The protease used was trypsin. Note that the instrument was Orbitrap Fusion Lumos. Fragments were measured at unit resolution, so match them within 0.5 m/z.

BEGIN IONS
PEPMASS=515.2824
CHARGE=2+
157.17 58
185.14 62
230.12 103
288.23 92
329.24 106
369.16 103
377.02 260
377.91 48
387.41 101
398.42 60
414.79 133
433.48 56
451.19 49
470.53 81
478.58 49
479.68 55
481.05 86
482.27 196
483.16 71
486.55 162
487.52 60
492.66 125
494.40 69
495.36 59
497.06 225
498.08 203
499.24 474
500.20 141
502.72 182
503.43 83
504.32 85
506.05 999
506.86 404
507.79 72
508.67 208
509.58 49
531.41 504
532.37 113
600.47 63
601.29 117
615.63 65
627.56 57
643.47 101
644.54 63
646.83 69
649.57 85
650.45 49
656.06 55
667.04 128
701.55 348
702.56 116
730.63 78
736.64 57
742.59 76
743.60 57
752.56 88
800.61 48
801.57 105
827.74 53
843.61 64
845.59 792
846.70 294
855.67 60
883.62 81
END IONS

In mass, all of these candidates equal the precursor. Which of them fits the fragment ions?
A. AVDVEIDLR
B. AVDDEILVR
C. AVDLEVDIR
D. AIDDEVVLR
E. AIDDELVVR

Result: D, AIDDEVVLR. Matches (b and y ions) = 5 for A, 5 for B, 6 for C, 12 for D and 8 for E.

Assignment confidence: almost certain, 99%
Fragment annotation: 185.14: b2; 288.23: y2; 387.41: y3; 486.55: y4; 487.52: y4 13C; 506.05: precursor-H2O++; 615.63: y5; 643.47: b6; 730.63: y6; 742.59: b7; 845.59: y7; 846.70: y7 13C; 855.67: b8